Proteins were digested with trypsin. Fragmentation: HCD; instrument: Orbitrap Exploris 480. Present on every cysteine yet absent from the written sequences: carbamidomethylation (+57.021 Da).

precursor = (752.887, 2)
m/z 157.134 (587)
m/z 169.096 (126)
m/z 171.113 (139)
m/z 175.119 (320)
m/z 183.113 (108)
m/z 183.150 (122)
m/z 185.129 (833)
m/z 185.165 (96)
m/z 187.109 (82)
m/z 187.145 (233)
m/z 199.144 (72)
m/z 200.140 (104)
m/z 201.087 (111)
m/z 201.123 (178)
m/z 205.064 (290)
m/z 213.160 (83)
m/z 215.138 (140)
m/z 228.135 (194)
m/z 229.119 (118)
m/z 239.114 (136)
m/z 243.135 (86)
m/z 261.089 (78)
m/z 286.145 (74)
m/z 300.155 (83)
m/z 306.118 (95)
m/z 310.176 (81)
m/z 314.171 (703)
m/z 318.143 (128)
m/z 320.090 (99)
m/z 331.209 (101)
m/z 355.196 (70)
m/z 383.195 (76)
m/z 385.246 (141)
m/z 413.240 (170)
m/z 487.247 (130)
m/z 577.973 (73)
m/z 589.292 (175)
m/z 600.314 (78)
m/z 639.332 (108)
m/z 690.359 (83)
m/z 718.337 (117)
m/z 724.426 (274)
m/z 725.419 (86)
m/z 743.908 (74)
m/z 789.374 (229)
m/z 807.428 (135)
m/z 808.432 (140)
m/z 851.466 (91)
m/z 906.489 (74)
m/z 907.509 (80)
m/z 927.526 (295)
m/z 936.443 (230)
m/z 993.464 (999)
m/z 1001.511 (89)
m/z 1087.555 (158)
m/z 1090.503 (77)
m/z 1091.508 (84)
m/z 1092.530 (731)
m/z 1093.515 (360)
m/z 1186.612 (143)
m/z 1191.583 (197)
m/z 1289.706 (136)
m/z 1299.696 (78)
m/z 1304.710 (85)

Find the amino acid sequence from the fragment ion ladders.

Taking the precursor at m/z 752.887 with its charge of 2+, we get a neutral mass of 1503.759 Da.

Series: y; read from: C-terminus; start: water plus a proton (19.018):
y1 175.119: +156.101 = R
y? 331.209: +156.090 = tentatively R, or G + V, order unknown
y? 589.292: +258.083 = possibly E + E
y? 718.337: +129.045 = E
y? 789.374: +71.037 = A
y? 936.443: +147.069 = F
y? 993.464: +57.021 = G
y? 1092.530: +99.066 = V
MH+ - last y ion: 412.24 = a gap, not read here

Starting from a proton (1.007), the b series reads from the N-terminus:
b2 185.129: +184.122 = tentatively A + L/I, order unknown
b3 314.171: +129.042 = E
b4 413.240: +99.069 = V

Reading, N- to C-terminus: <184.122>EVVGFAE<258.083><156.090>R (unresolved stretches are given as masses).

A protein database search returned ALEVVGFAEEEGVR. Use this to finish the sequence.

184.122 = AL (calculated 184.121)
258.083 = EE (calculated 258.085)
156.090 = GV (calculated 156.090)
Its calculated mass is 1503.757 Da, and the precursor gives 1503.759.

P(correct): 0.99
Assigned peaks: a2 at 157.134 | y1 at 175.119 | b2 at 185.129 | int VV at 199.144 | int AE at 201.087 | int EV-CO at 201.123 | int LE-CO at 215.138 | int EV at 229.119 | int LE at 243.135 | b3 at 314.171 | y3 at 331.209 | a4 at 385.246 | b4 at 413.240 | y5 at 589.292 | y6 at 718.337 | y7 at 789.374 | y8 at 936.443 | y9 at 993.464 | y10 at 1092.530